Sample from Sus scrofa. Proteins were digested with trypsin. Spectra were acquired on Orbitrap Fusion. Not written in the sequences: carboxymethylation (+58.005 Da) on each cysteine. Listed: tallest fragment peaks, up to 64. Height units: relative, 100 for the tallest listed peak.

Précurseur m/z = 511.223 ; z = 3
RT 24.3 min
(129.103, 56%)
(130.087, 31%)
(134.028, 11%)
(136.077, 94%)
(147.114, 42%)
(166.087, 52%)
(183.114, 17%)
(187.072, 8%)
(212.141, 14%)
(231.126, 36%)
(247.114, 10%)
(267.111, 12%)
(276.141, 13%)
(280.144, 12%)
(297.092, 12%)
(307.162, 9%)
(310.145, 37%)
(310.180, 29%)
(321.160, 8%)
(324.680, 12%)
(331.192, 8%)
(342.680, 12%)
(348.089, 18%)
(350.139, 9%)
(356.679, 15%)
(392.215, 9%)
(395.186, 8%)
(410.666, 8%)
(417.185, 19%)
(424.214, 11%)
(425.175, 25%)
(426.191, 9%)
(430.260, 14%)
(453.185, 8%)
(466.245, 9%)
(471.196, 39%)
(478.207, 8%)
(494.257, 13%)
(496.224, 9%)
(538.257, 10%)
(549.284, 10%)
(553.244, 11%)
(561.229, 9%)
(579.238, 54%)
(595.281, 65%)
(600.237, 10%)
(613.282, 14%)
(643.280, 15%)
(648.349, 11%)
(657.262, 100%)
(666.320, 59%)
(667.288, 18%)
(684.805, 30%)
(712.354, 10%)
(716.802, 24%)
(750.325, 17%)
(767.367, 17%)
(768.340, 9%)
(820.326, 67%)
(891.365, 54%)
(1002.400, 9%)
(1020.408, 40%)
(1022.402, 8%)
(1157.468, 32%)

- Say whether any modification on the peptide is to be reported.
  Yes. On the peptide: oxidation on M2.

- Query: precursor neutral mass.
  1530.647 Da, i.e. (m/z − 1.00728) × 3.

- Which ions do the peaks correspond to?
  657.262 y5; 136.077 Imm-Y; 820.326 y6; 129.103 y1-H2O; 579.238 y9^2; 891.365 y7; 147.114 y1; 1020.408 y8; 471.196 y3; 1157.468 y9; 130.087 y1-NH3; 684.805 y11-CH4SO^2; 310.180 y2; 716.802 y11^2; 348.089 internal-GEC; 183.114 b2-CH4SO; 643.280 y10^2; 356.679 b6^2; 276.141 internal-M(+15.99)K; 494.257 b4-H2O; 267.111 internal-HE; 648.349 b6-CH4SO; 600.237 y4; 712.354 b6; 247.114 b2; 350.139 internal-YGE; 466.245 internal-KHEA; 1002.400 y8-H2O; 321.160 b5^2; 187.072 internal-GE; 453.185 y3-H2O; 410.666 y6^2; 478.207 y11^3

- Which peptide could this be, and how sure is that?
  1. VM(+15.99)KHEAYGECYK | 99%